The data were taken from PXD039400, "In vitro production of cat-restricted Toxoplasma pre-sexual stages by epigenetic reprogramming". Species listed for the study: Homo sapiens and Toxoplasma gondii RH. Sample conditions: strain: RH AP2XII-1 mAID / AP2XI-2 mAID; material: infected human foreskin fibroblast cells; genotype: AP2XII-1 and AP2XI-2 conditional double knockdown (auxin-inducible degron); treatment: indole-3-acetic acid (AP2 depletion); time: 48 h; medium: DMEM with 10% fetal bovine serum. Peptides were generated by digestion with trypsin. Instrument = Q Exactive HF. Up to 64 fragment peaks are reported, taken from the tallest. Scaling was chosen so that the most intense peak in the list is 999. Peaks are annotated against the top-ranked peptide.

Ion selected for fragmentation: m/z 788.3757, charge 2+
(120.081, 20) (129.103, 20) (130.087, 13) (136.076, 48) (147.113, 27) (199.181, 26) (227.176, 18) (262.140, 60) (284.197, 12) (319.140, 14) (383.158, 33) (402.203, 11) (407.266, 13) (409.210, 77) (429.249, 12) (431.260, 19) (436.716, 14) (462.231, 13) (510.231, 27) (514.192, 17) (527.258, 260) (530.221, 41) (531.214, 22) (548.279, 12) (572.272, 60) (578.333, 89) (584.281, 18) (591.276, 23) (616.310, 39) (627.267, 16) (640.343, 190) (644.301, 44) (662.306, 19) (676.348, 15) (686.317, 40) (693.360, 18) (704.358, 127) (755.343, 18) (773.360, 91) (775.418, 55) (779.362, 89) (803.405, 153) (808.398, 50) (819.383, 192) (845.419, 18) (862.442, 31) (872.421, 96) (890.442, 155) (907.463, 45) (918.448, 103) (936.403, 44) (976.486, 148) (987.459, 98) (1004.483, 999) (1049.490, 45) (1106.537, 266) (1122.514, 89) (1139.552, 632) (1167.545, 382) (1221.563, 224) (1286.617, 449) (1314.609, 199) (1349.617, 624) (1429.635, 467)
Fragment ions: y1 147.113, y2 262.140, y3 409.210, y4 572.272, y5 686.317, y7 936.403, y8 1049.490, b5 527.258, b6 640.343, b7 803.405, b7^2+ 402.203, b8 890.442, b9 1004.483, b10 1167.545, b10^2+ 584.281, b11 1314.609, b12 1429.635, y1-H2O 129.103, y1-NH3 130.087, y6-H2O 755.343, b5-NH3 510.231, b8-H2O 872.421, b8-H2O^2+ 436.716, b9-NH3 987.459, a8 862.442, a9 976.486, a10 1139.552, a11 1286.617, Imm-F 120.081, Imm-Y 136.076
Possible sequences: {"RAPSDIYSNYFDK": "very strong, 99%"}
Modified residues: none | Molecular formula: C71H102N18O23 | Calculated mass: 1574.7365 Da | Precursor error: +0.2 ppm | Explained intensity: 66% | Bond coverage: 8 of 12 | Protein: Heat shock protein 90, putative (BN1205_104350, B9QJS4) | Location: 409-421 | Order taken from the database: R1-D5
Further peaks fit a co-eluting peptide: ILGADTSVDLEETGR, charge 2, m/z 788.40; its peaks: b2 227.176, b3 284.197, y4 462.231, y5 591.276, y6 704.358, y7 819.383, y10 1106.537, y11 1221.563, y13 1349.617